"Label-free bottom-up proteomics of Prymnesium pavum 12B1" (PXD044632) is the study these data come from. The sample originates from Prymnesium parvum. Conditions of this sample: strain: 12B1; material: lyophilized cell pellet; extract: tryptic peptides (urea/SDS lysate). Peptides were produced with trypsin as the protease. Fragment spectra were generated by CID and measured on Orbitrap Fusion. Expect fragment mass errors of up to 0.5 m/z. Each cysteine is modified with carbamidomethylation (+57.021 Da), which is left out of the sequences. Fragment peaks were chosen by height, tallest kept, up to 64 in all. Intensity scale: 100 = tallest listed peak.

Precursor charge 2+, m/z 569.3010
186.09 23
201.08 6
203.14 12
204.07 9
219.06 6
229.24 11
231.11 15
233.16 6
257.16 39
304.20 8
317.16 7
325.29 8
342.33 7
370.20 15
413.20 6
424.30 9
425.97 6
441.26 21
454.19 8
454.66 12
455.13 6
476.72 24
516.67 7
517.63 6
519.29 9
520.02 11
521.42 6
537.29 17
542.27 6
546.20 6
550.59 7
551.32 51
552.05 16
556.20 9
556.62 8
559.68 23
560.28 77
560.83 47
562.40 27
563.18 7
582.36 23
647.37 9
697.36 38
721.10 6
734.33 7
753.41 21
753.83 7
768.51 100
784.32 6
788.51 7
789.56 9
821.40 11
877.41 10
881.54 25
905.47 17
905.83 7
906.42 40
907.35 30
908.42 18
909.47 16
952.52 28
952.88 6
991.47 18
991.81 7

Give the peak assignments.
{"y3": 317.16, "y4": 454.19, "y5": 582.36, "y6": 697.36, "y7": 768.51, "y8": 881.54, "y9": 952.52, "y9++": 476.72, "b2": 186.09, "b3": 257.16, "b4": 370.20, "b5": 441.26, "b6": 556.20, "b8": 821.40, "b10": 991.47, "b5-NH3": 424.30, "a3": 229.24, "a4": 342.33, "precursor-H2O++": 560.28}

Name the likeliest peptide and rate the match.
- GQALADQHGIK 99%

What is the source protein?
Uncharacterized protein (AB1Y20_006054, A0AB34J326), residues 145 to 155.